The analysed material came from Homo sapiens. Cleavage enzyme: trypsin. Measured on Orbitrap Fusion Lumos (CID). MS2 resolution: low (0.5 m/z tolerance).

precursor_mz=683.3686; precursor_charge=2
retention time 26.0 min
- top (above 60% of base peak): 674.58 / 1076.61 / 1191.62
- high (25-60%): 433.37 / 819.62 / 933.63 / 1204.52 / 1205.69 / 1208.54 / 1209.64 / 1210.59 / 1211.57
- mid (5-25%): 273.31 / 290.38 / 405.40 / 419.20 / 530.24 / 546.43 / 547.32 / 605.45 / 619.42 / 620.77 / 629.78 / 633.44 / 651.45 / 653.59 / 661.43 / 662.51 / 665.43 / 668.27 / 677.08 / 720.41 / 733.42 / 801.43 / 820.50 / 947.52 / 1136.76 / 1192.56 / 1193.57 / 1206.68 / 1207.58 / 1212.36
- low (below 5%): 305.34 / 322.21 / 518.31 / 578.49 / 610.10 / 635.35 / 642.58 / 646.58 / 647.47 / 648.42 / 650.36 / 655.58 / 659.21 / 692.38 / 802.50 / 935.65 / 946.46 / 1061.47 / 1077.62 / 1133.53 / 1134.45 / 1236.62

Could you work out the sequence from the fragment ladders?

Precursor m/z = 683.3686, charge = 2+, neutral mass = 1364.723 Da.

Start at 19.018 (water plus a proton) and follow the y series from the C-terminus:
y2 290.38: +271.36 = a gap that fits D + R (order open)
y3 419.20: +128.82 = E
y5 646.58: +227.38 = a gap that fits A + R, or L/I + N, or Q + V (order open)
y6 733.42: +86.84 = S
y8 933.63: +200.21 = a gap that fits A + E, or L/I + S, or T + V (order open)
Remainder from the last y ion to MH+: 432.10 = Q with the terminal +304.21

Here is the b series, read from the N-terminus and starting from a proton (1.007):
b1 433.37: +432.36 = Q with the terminal +304.21
b2 546.43: +113.06 = L/I
b3 633.44: +87.01 = S
b4 720.41: +86.97 = S
b5 819.62: +99.21 = V
b6 947.52: +127.90 = Q
b7 1076.61: +129.09 = E
b8 1191.62: +115.01 = D
Taking water and the last b ion from MH+ leaves 156.10 = R

Spectrum assigned to (tmtpro)-QLSSVQEDR (calc. 1364.722 Da). The masses do not tell L from I, so that choice is not read from the ladders.

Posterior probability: 99%
Fragment ions:
mz,ion
290.38,y2
419.20,y3
646.58,y5
733.42,y6
933.63,y8
433.37,b1
546.43,b2
633.44,b3
720.41,b4
819.62,b5
947.52,b6
1076.61,b7
1191.62,b8
273.31,y2-NH3
530.24,y4-NH3
801.43,b5-H2O
405.40,a1
518.31,a2
605.45,a3
674.58,p-H2O²⁺
1077.62,b7 M+1
1192.56,b8 M+1